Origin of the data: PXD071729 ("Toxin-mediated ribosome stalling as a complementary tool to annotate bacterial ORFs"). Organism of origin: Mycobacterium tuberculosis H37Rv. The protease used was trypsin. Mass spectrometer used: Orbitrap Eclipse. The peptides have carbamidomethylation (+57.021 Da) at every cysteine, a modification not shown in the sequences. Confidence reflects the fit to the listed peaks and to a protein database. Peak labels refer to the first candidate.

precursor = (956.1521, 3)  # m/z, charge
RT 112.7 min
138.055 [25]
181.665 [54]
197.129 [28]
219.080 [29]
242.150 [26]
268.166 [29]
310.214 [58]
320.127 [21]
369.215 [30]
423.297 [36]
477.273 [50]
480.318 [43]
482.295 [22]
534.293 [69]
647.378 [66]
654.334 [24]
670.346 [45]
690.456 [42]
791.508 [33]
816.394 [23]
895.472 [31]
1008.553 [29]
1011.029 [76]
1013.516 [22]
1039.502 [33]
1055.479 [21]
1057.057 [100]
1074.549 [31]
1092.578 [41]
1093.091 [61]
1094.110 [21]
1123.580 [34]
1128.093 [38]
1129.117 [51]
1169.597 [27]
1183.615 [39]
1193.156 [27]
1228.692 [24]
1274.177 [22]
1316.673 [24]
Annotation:
- 654.334: y5
- 895.472: y8 +GAI
- 1008.553: y9 +L
- 1123.580: y10 +D
- 1011.029: y19 2+
- 1274.177: y24 2+
- 219.080: b2 +AM[Oxidation]
- 320.127: b3 +T
Candidates: {"AM[Oxidation]TPISQTPGLLAEAM[Oxidation]VDLGAIEHNVR": "90%"}
Mods: oxidation on M2 and oxidation on M16 | Molecular formula: C122H204N34O41S2 | Theoretical neutral mass: 2865.4365 Da | Bonds covered: 7 of 26 | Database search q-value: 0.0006